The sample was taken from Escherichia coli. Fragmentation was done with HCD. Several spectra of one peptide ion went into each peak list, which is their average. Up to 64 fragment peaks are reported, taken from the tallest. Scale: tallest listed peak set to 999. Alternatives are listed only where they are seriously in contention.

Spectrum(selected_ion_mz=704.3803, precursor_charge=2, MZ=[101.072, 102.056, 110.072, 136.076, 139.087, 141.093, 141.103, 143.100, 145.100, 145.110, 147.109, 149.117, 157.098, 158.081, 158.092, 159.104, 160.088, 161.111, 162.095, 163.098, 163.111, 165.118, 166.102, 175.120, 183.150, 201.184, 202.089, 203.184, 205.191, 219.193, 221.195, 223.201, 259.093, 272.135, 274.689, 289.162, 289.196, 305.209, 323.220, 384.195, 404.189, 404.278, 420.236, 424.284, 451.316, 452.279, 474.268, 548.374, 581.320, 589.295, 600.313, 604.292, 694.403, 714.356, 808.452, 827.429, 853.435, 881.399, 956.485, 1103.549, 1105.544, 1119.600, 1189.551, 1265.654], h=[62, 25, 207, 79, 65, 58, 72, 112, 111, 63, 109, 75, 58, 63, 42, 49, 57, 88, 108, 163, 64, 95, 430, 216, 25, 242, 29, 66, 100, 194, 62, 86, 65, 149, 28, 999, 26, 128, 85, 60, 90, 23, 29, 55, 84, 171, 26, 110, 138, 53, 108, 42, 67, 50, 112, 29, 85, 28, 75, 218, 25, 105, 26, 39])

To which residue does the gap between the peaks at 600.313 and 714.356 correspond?
gap=114.043; residue=asparagine (N); residue mass=114.043

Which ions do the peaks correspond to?
175.120 -> y1 | 289.162 -> y2 | 404.189 -> y3 | 600.313 -> y5 | 714.356 -> y6 | 827.429 -> y7 | 956.485 -> y8 | 452.279 -> b1 | 581.320 -> b2 | 694.403 -> b3 | 808.452 -> b4 | 1119.600 -> b7 | 158.092 -> y1-NH3 | 272.135 -> y2-NH3 | 424.284 -> a1 | 102.056 -> E immonium | 305.209 -> tag ion

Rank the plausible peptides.
(+304.21)-FEINPVN(+0.98)NR
Reliability: 0.99

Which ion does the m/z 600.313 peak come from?
You are looking at y5 at m/z 600.313, which corresponds to the last 5 residues (PVNNR), charge 1+.

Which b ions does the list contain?
b1, b2, b3, b4 and b7.

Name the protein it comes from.
Peptide chain release factor RF2 (prfB, P07012), residues 2 to 10.